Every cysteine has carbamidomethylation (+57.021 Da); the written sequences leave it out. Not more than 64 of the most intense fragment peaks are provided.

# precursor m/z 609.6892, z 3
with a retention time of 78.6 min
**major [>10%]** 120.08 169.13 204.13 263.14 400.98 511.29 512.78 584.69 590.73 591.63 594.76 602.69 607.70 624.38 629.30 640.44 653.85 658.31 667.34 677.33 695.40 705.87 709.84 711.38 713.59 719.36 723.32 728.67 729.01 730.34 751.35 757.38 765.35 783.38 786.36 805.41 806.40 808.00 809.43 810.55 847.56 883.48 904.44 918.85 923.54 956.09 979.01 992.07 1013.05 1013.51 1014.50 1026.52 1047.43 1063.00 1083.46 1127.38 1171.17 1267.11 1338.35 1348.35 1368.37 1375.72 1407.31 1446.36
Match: HYSAQGLFIGLPILIGK 90%
Calculated monoisotopic mass: 1826.0454 Da
Precursor mass error: +0.2 ppm
Explained intensity: 5%
Bond coverage: 4 of 16
Organism: Cuniculiplasma divulgatum
Precursor neutral mass: 1826.046 Da
Matched peaks: 204.13 = y2; 640.44 = y6; 810.55 = y8; 904.44 = b8

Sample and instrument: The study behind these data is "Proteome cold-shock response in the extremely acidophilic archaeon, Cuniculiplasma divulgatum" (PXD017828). Derived from Cuniculiplasma divulgatum. Cleavage enzyme: trypsin.